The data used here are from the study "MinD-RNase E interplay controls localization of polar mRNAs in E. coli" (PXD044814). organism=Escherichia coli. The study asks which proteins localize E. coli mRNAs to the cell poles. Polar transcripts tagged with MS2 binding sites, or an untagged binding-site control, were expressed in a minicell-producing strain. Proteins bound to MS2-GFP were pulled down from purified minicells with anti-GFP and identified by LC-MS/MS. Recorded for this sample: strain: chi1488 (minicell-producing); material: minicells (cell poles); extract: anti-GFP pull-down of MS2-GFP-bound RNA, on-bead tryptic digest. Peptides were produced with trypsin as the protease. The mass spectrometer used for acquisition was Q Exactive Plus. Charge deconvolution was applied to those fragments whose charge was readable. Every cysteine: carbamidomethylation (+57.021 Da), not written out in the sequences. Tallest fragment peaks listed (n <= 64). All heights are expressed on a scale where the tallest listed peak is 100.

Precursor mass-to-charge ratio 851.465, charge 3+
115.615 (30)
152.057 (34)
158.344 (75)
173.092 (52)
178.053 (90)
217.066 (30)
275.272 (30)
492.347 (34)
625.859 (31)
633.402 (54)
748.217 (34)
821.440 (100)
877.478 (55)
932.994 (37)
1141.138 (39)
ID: TAVGQTIQIGSGITKGLGAGANPEVGR (toss-up)
Measured neutral mass: 2551.373 Da
Ion assignments:
b19(2+) 877.478
b2 173.092
y24(2+) 1141.138
b21-17(2+) 932.994